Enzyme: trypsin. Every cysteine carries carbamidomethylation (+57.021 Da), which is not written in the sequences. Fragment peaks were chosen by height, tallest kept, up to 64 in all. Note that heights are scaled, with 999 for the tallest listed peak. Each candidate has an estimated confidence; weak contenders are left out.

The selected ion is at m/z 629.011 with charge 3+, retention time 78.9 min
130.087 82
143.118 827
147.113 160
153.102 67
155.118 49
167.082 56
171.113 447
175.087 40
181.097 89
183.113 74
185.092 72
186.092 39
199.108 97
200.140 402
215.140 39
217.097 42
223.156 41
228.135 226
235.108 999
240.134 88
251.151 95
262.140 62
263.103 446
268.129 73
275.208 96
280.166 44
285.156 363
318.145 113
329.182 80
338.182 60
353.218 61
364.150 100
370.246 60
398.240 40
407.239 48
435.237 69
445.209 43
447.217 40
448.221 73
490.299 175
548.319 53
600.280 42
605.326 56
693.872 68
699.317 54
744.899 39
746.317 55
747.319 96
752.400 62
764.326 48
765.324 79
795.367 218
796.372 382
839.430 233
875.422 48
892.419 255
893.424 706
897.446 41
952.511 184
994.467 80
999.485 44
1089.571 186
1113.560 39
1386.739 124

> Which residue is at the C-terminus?
Lysine, symbol K.

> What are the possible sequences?
GLNITPSIHLSFDSQKK [99%]

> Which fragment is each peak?
143.118: a_2, 171.113: b_2, 285.156: b_3, 839.430: y_7, 1089.571: y_9, 952.511: y_8, 490.299: y_4, 147.113: y_1, 1386.739: y_12, 275.208: y_2, 130.087: y_1-NH3, 329.182: internal NIT, 268.129: b_3-NH3, 435.237: internal PSIH, 693.872: y_12^2, 153.102: b_2-H2O, 752.400: y_6, 370.246: a_4, 338.182: internal SIH, 605.326: y_5, 548.319: internal PSIHL, 398.240: b_4